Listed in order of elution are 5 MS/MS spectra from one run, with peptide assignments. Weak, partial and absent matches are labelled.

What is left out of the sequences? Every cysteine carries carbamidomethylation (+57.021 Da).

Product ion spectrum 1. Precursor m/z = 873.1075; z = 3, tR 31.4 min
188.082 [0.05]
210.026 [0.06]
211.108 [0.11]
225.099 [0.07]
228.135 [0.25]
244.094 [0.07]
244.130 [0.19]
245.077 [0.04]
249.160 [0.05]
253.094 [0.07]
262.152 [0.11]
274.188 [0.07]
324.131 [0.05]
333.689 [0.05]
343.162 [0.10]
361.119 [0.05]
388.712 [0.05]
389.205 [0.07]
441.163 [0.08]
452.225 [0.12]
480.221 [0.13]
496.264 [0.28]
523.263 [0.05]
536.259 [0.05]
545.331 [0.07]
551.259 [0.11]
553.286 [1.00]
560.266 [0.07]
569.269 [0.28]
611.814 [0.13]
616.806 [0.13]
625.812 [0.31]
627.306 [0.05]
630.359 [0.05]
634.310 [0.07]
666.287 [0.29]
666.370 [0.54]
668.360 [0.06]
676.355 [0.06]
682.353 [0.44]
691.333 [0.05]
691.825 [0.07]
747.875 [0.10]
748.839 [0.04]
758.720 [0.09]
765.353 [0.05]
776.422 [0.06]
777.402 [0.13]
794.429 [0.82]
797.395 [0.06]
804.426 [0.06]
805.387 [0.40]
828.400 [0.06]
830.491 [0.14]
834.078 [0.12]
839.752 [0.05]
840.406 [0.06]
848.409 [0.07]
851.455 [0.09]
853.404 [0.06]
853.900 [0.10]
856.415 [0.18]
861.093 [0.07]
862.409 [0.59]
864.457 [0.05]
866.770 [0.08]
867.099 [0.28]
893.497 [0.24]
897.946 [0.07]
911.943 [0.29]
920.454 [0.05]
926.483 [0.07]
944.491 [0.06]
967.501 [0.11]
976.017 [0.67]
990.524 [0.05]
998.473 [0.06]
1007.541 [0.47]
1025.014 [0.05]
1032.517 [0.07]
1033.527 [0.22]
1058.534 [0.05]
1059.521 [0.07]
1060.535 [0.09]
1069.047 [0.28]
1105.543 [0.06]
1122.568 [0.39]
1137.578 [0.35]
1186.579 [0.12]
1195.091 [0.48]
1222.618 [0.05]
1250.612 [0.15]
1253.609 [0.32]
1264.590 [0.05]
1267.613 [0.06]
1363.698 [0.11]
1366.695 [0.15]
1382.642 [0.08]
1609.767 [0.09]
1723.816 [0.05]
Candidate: VQDHADVRESILMDNVQIGPHSR via the M+1 peak
Estimated confidence: 0.99
Modified residues: none | Molecular formula: C109H178N36O37S | Explained intensity: 82% | Source protein: Glucose-1-phosphate adenylyltransferase (glgC, A0A0S4KXV4) | Position in protein: 338-360
Marked peaks: b2-NH3 at 211.108; internal HS at 225.099; b2 at 228.135; internal QD at 244.094; internal DH at 253.094; y2 at 262.152; internal DHA at 324.131; y6++ at 333.689; b3 at 343.162; internal MDN at 361.119; y7-H2O++ at 388.712; y7-NH3++ at 389.205; b8-H2O++ at 452.225; b4 at 480.221; y4 at 496.264; a5 at 523.263; y5-NH3 at 536.259; b5 at 551.259; y5 at 553.286; b10-H2O++ at 560.266; b10++ at 569.269; b11-H2O++ at 616.806; b11++ at 625.812; y11++ at 627.306; b6 at 666.287; y6 at 666.370; b12++ at 682.353; b13++ at 747.875; y20+++ at 758.720; b7 at 765.353; y7-H2O at 776.422; y7-NH3 at 777.402; y7 at 794.429; b14++ at 805.387; y22+++ at 839.752; b15-H2O++ at 853.404; b15-NH3++ at 853.900; b15++ at 862.409; precursor-H2O+++ at 866.770; precursor-NH3+++ at 867.099; y8 at 893.497; b16++ at 911.943; y16++ at 926.483; y17-NH3++ at 967.501; y17++ at 976.017; y9 at 1007.541; y18-NH3++ at 1025.014; b18++ at 1032.517; y18++ at 1033.527; y19-NH3++ at 1060.535; y19++ at 1069.047; y10-NH3 at 1105.543; y10 at 1122.568; y20++ at 1137.578; y21-NH3++ at 1186.579; y21++ at 1195.091; a11 at 1222.618; b11 at 1250.612; y11 at 1253.609; b12 at 1363.698; y12 at 1366.695; b14 at 1609.767; b15 at 1723.816

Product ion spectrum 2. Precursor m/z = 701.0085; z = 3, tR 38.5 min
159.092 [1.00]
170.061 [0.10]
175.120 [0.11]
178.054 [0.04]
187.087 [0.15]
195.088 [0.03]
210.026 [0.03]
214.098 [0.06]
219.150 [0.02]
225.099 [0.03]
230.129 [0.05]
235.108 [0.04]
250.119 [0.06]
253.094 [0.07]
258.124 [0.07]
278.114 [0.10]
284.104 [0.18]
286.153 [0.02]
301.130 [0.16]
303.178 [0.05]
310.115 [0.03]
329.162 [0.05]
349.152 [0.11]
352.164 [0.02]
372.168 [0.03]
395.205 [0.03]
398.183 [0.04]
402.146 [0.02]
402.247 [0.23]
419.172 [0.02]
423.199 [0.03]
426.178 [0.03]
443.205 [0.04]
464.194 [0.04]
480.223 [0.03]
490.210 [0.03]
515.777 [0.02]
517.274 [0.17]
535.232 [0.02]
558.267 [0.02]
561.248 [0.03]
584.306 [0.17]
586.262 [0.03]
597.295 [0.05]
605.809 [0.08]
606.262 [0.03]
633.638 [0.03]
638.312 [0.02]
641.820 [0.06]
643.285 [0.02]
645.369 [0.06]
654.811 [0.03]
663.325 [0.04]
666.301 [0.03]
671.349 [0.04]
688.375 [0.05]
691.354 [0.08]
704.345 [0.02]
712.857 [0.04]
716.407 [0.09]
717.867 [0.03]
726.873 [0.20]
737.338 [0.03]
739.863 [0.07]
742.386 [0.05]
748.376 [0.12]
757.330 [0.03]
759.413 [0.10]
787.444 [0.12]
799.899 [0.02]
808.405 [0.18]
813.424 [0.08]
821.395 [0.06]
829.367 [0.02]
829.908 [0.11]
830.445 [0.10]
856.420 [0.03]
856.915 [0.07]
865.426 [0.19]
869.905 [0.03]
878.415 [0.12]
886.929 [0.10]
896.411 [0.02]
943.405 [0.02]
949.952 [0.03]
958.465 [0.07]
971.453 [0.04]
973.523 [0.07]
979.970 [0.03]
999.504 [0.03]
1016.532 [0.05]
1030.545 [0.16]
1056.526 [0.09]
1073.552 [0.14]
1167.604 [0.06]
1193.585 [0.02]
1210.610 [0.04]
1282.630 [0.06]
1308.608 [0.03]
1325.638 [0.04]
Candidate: AAWNYAVDHGWAAK[Carbamyl]DVQR
Estimated confidence: 0.90
Modified residues: carbamylation on K14 | Molecular formula: C94H133N29O27 | Explained intensity: 60% | Source protein: 2-oxoglutarate:ferredoxin oxidoredutase gamma subunit (forC, A0A0S4KLA1) | Position in protein: 211-228
Marked peaks: immonium W at 159.092; y1 at 175.120; internal HG at 195.088; internal DH-CO at 225.099; internal AW-CO at 230.129; internal YA at 235.108; internal NY-CO at 250.119; internal DH at 253.094; internal AW at 258.124; internal NY at 278.114; y2-NH3 at 286.153; internal WN at 301.130; y2 at 303.178; internal DHG at 310.115; b3 at 329.162; internal NYA at 349.152; internal VDH at 352.164; internal AWN at 372.168; y3 at 402.247; internal AVDH at 423.199; b4-NH3 at 426.178; b4 at 443.205; internal WNY at 464.194; y4 at 517.274; internal AWNY at 535.232; y10-NH3++ at 597.295; y10++ at 605.809; y11-NH3++ at 654.811; y11++ at 663.325; y5-NH3 at 671.349; y5 at 688.375; y12-NH3++ at 704.345; y12++ at 712.857; y13-NH3++ at 739.863; y6-NH3 at 742.386; y13++ at 748.376; y6 at 759.413; y7-NH3 at 813.424; y14-NH3++ at 821.395; y14++ at 829.908; y7 at 830.445; y15-NH3++ at 878.415; y15++ at 886.929; y16-NH3++ at 971.453; y16++ at 979.970; y8-NH3 at 999.504; y8 at 1016.532; y9-NH3 at 1056.526; y9 at 1073.552; y10-NH3 at 1193.585; y10 at 1210.610; y11-NH3 at 1308.608; y11 at 1325.638

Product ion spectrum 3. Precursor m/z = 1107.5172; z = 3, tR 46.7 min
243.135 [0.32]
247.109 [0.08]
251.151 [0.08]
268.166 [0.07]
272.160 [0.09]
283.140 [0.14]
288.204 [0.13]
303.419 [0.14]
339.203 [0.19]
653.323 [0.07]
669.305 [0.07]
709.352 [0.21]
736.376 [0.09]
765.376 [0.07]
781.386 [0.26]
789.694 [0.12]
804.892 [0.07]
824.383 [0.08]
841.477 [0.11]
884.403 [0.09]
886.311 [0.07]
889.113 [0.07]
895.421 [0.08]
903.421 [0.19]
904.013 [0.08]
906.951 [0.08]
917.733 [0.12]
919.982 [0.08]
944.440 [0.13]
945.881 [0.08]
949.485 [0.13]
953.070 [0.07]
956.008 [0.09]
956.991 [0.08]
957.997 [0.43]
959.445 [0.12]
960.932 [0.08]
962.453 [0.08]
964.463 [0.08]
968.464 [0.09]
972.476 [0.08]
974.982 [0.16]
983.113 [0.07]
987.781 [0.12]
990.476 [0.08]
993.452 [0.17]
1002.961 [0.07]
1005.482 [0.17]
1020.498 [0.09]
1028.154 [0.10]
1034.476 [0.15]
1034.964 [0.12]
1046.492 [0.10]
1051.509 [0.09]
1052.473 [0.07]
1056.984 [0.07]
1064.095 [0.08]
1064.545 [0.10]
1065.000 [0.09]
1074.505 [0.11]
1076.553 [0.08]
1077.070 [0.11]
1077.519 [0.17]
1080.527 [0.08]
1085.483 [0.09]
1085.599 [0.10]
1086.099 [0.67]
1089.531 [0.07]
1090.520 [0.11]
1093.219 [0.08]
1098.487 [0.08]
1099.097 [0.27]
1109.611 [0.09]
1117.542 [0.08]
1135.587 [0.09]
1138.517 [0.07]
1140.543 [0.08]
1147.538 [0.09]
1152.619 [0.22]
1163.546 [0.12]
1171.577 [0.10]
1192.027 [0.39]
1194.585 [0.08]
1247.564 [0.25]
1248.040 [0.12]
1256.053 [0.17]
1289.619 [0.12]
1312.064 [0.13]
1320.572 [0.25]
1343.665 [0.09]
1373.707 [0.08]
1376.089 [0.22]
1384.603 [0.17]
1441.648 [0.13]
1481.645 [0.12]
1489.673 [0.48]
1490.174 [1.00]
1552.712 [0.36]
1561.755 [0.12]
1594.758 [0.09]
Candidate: EIVPIQEQGEEFDEDQQPVERDYEELR via the M+1 peak
Estimated confidence: 0.99
Modified residues: none | Molecular formula: C142H215N37O55 | Explained intensity: 34% | Source protein: RNA polymerase sigma factor SigA (rpoD, A0A0S4KPI9) | Position in protein: 169-195
Marked peaks: b2 at 243.135; y2 at 288.204; internal PIQ at 339.203; y10++ at 653.323; y5 at 709.352; y12++ at 781.386; y6 at 824.383; y14++ at 903.421; y15++ at 960.932; y24+++ at 993.452; y16++ at 1034.476; y19++ at 1192.027; y20++ at 1256.053; y21-NH3++ at 1312.064; y21++ at 1320.572; y22-NH3++ at 1376.089; y22++ at 1384.603; y24++ at 1489.673; y24++ isotope at 1490.174; y12 at 1561.755

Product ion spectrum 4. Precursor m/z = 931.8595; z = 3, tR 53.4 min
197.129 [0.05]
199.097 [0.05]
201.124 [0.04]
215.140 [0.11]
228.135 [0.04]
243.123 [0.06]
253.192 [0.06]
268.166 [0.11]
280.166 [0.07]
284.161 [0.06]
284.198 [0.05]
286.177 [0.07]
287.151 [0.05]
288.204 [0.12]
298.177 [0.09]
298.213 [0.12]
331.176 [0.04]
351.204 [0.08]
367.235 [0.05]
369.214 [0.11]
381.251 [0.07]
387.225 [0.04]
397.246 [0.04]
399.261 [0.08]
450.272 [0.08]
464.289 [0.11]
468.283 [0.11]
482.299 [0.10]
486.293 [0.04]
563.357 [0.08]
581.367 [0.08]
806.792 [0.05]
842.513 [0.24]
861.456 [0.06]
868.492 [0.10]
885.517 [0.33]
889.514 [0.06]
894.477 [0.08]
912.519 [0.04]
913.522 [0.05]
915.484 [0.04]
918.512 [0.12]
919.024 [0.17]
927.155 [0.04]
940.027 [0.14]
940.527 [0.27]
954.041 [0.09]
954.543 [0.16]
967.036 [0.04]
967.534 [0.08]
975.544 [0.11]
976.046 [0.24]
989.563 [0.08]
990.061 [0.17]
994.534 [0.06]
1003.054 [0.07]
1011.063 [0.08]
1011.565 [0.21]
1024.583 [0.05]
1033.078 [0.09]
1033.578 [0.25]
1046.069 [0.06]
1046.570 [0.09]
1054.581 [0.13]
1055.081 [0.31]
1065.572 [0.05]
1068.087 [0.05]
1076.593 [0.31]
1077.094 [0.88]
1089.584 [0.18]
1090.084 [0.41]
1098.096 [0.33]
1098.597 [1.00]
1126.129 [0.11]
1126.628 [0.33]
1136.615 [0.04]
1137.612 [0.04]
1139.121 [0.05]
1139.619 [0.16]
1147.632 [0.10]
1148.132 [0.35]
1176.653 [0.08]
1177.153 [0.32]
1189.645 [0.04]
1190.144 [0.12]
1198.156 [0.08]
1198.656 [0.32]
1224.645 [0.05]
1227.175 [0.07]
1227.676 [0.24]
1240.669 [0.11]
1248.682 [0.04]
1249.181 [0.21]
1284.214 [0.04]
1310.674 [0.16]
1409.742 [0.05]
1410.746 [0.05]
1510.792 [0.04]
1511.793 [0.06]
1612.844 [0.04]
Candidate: LALTTVSSAAPVVELGRQDPLSK[Carbamyl]ELR
Estimated confidence: 0.35
Marked peaks: y2 at 288.204; b3 at 298.213; b4-H2O at 381.251; b4 at 399.261; b5-H2O at 482.299; b6-H2O at 581.367; y7-NH3 at 868.492; y7 at 885.517; y16++ at 940.027; y16++ isotope at 940.527; y17-NH3++ at 967.036; y17-NH3++ isotope at 967.534; y17++ at 975.544; y17++ isotope at 976.046; y18++ at 1011.063; y19-NH3++ at 1046.069; y19-NH3++ isotope at 1046.570; y19++ at 1054.581; y19++ isotope at 1055.081; y20-NH3++ at 1089.584; y20-NH3++ isotope at 1090.084; y20++ at 1098.096; y21-NH3++ at 1139.121; y21++ at 1147.632; y22-NH3++ at 1189.645; y22++ at 1198.156; y23++ at 1248.682

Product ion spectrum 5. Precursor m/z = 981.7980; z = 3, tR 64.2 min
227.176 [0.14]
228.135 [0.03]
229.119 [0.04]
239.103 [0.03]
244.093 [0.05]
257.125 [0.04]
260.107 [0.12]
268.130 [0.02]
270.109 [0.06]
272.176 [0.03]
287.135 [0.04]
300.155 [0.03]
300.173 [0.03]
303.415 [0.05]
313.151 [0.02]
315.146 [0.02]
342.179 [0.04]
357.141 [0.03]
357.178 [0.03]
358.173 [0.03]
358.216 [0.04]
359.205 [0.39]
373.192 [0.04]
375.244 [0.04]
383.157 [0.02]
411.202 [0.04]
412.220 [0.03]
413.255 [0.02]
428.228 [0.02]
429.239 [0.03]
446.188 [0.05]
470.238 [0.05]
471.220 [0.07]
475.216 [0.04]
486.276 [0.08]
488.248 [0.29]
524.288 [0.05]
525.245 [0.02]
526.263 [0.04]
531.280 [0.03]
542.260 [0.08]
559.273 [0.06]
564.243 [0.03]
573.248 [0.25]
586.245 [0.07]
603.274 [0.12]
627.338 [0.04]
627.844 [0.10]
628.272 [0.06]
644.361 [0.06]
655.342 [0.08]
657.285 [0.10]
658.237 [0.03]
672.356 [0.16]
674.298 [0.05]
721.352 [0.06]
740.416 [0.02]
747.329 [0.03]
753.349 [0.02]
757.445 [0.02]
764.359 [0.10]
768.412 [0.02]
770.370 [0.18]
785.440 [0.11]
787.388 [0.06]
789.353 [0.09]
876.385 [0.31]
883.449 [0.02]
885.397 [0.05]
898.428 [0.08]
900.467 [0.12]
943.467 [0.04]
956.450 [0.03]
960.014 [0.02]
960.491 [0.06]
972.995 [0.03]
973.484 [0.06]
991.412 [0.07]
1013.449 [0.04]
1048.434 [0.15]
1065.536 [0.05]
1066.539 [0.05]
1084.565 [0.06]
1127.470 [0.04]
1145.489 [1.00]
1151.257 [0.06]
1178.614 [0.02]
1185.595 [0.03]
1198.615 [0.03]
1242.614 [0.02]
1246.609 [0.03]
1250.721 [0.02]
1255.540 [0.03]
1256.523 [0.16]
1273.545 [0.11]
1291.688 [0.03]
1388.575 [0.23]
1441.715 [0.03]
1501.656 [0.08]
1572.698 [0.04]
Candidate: LLMQWIDPSTGQALDQPGDSWDEPSR via the M+1 peak
Estimated confidence: 0.99
Modified residues: none | Molecular formula: C128H192N34O44S | Explained intensity: 72% | Source protein: Metal-dependent carboxypeptidase (NITINOP_1893, A0A0S4KQY7) | Position in protein: 66-91
Marked peaks: b2 at 227.176; internal ID at 229.119; internal DQ at 244.093; internal GQA at 257.125; internal MQ at 260.107; internal PGD at 270.109; internal WI-CO at 272.176; internal TGQ at 287.135; internal ALD at 300.155; internal WI at 300.173; internal QW at 315.146; y3-NH3 at 342.179; internal PGDS at 357.141; internal LDQ at 357.178; internal TGQA at 358.173; b3 at 358.216; y3 at 359.205; internal LMQ at 373.192; internal QWI at 428.228; internal MQW at 446.188; y4-H2O at 470.238; y4-NH3 at 471.220; b4 at 486.276; y4 at 488.248; internal PSTGQA at 542.260; internal LMQW at 559.273; y10-H2O++ at 564.243; y10++ at 573.248; y5-NH3 at 586.245; y5 at 603.274; y11-H2O++ at 628.272; a5 at 644.361; b5 at 672.356; a6 at 757.445; b6-NH3 at 768.412; b6 at 785.440; y6 at 789.353; y7 at 876.385; b7-NH3 at 883.449; b7 at 900.467; y8 at 991.412; y19-NH3++ at 1013.449; y9 at 1048.434; b9-H2O at 1066.539; y10-H2O at 1127.470; y10 at 1145.489; b10 at 1185.595; b11 at 1242.614; y11-H2O at 1255.540; y11-NH3 at 1256.523; y11 at 1273.545; y12 at 1388.575; b13 at 1441.715; y13 at 1501.656; y14 at 1572.698

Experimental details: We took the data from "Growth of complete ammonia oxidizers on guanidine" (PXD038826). The sample analysed here came from Candidatus Nitrospira inopinata. Protein cleavage by trypsin. Measured on Q Exactive HF (HCD).